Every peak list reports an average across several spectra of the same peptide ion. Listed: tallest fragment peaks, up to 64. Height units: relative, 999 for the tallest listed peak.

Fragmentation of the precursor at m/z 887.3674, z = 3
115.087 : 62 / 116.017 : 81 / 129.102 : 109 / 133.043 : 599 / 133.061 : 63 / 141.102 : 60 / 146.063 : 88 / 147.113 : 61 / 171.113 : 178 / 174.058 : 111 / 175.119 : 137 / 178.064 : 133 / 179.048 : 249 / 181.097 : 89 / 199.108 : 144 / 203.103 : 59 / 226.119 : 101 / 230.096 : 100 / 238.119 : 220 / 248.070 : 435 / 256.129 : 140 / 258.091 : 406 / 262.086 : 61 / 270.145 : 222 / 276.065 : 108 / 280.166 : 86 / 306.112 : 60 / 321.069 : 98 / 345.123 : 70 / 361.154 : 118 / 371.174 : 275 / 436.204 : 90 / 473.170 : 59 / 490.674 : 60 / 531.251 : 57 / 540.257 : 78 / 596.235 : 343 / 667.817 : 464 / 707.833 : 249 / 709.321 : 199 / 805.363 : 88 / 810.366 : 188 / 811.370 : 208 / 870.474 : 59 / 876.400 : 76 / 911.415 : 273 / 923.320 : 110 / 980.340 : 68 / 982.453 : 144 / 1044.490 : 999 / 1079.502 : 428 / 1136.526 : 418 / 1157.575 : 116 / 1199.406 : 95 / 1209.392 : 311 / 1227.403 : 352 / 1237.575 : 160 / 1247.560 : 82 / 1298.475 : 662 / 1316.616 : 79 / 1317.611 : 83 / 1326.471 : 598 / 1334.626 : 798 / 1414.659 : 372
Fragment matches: y1 147.113; y4 436.204; y5 596.235; y6 709.321; y7 810.366; y8 911.415; y9 982.453; y10 1079.502; y10^2+ 540.257; y11 1136.526; y12 1237.575; y13 1334.626; y13^2+ 667.817; b1 174.058; b7 923.320; b8 980.340; b8^2+ 490.674; b10 1227.403; b11 1326.471; y1-H2O 129.102; y10-H2O^2+ 531.251; y13-H2O 1316.616; y13-NH3 1317.611; b10-H2O 1209.392; a1 146.063; a10 1199.406; a11 1298.475; internal-PT-CO 171.113; internal-PT-H2O 181.097; internal-PT 199.108; internal-TT 203.103; internal-GPA 226.119; internal-PTG-H2O 238.119; internal-C(cam)S 248.070; internal-PTG 256.129; internal-PAT 270.145; internal-DC(cam) 276.065; internal-C(cam)C(cam) 321.069; internal-IC(cam)S 361.154; immonium C(cam) 133.043
Putative IDs: {"(ac)-MDC(cam)C(cam)ASRGC(cam)SVPTGPATTIC(cam)SSDK": "very high"}
Elemental formula: C102H170N32O41S5; Calculated mass: 2659.0805 Da; Share of listed intensity explained: 68%; Bonds covered: 15 of 23; Residues the ladder does not order: D2-R7, C9-S10, S21-D23

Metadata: Sampled organism(s): Homo sapiens. MS/MS fragmentation: HCD.